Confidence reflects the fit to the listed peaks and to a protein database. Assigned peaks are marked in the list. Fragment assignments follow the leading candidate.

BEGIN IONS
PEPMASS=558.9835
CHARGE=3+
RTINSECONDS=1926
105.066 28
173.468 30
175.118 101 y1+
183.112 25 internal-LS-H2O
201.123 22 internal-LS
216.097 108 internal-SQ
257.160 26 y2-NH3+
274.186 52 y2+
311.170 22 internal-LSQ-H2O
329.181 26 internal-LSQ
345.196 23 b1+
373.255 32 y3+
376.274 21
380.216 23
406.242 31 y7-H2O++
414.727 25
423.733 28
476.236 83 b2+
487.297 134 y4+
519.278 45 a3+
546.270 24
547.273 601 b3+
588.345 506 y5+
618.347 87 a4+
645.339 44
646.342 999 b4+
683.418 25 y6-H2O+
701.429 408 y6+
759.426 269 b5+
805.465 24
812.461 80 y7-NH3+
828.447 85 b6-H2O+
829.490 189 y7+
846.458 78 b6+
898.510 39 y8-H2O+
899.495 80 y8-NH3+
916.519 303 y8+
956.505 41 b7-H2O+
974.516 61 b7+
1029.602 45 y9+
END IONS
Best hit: [+229.1629]-DMAVLSQLTNVVR
Conf.: 0.99
Precursor error: -3.0 ppm
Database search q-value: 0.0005
From protein: glucan endo-1,3-beta-D-glucosidase (CTHT_0003990, G0RZS2)
Position in protein: 445-457
Organism: Chaetomium thermophilum
Observed mass: 1673.929 Da

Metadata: Sample organism: Thermochaetoides thermophila. Experimental condition: strain: CGMCC 3.17990; material: mycelium; medium: CCM medium; time: 3 days growth; temperature: 30, 50 and 55 °C mixed in one TMT set; fraction: 5. Digested with trypsin. The mass spectrometer used was Q Exactive Plus, with HCD as the fragmentation method.